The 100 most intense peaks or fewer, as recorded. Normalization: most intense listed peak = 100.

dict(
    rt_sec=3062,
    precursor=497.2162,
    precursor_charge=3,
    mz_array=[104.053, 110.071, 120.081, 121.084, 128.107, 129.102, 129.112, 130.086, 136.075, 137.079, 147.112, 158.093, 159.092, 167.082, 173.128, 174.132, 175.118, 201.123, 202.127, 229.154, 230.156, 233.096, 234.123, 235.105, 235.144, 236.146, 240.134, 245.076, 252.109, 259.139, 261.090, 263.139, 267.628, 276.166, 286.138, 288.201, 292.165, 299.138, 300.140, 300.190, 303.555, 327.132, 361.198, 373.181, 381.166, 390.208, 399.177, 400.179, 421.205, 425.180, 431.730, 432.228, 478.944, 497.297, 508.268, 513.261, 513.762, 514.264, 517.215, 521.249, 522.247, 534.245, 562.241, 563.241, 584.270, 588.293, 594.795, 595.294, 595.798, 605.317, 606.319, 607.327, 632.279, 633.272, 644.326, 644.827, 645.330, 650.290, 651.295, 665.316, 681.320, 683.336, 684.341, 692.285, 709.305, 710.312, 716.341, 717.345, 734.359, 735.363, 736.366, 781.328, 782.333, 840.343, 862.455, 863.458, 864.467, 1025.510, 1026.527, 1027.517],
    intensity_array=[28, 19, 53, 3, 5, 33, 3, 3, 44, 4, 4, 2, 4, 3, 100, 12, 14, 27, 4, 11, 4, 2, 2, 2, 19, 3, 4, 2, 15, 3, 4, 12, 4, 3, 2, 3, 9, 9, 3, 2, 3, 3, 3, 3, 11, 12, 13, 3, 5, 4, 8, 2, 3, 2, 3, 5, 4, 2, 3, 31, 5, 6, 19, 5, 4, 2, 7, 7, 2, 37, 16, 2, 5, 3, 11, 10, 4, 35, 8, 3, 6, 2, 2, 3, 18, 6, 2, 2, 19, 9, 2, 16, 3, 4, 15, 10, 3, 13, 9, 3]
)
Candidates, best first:
#1 HNFYFMEMNTR | 0.99
Calculated monoisotopic mass: 1488.6278 Da
Share of listed intensity explained: 43%
Backbone bonds with an ion: 9 of 10
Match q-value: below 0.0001
Source protein: Methylcrotonoyl-CoA carboxylase subunit alpha, mitochondrial (MCCC1, E1BGC1)
Location: 353-363
Species: Bos taurus
Order not shown by the fragments: H1-N2
Matched peaks: imm F (120.081), imm Y (136.075), y5 (650.290), y4 (521.249), imm M (104.053), b4 (562.241), imm H (110.071), b5 (709.305), y6 (781.328), b2 (252.109), y1 (175.118), b3 (399.177), y3 (390.208), b3-H2O (381.166), y5+i (651.295), a4 (534.245), b5+i (710.312), b4+i (563.241), y5-H2O (632.279), y4+i (522.247), int ME (261.090), imm Y+i (137.079), int NFY (425.180), b6 (840.343), y2 (276.166), b5-NH3 (692.285), imm F+i (121.084), b3+i (400.179), y5-NH3 (633.272), imm R (129.112), y2-NH3 (259.139), y6+i (782.333), y3-NH3 (373.181), y1-NH3 (158.093), int ME-CO (233.096)
Likely interfering peptide: SIVYYKEPFWR [z=3] - b2 (201.123), b3 (300.190), y2 (361.198), y3 (508.268), y4 (605.317), y5 (734.359), y6 (862.455), y7 (1025.510)

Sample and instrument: Origin (species): Bos taurus. Conditions of this sample: strain: German Holstein; material: kidney cortex and medulla; medium: total mixed ration, 15% crude protein. Enzyme: trypsin. The mass spectrometer was Q Exactive HF.